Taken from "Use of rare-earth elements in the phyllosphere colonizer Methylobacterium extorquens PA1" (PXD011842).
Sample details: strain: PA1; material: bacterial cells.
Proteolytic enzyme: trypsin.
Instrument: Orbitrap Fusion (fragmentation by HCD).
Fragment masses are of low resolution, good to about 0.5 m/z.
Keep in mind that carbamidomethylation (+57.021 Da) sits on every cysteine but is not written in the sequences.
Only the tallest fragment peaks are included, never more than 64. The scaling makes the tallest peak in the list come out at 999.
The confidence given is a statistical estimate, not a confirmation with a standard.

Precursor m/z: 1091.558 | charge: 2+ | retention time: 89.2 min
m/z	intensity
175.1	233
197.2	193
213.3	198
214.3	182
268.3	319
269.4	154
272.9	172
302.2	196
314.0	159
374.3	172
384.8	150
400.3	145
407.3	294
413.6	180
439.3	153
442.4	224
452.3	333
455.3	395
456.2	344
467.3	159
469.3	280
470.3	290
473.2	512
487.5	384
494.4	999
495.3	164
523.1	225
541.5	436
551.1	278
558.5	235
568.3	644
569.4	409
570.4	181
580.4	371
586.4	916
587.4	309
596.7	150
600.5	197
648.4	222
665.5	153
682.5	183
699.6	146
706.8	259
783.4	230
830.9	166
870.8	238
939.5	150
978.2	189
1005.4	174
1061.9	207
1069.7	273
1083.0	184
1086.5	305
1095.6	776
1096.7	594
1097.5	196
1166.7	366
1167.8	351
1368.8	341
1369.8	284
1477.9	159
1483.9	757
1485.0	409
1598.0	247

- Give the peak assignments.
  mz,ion
175.1,y1
197.2,b2-18
268.3,b3-18
407.3,y3
469.3,b5-18
470.3,b5-17
487.5,b5
494.4,y4
495.3,y4 iso1
558.5,a6
568.3,b6-18
586.4,b6
587.4,b6 iso1
682.5,b7-17
699.6,b7
1069.7,b11-18
1083.0,parent-18^2
1095.6,y9
1096.7,y9 iso1
1166.7,y10
1368.8,y12
1369.8,y12 iso1
1483.9,y13
1485.0,y13 iso1

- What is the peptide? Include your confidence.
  {"LTASNVIDTTAPYELVSTMR": "99%"}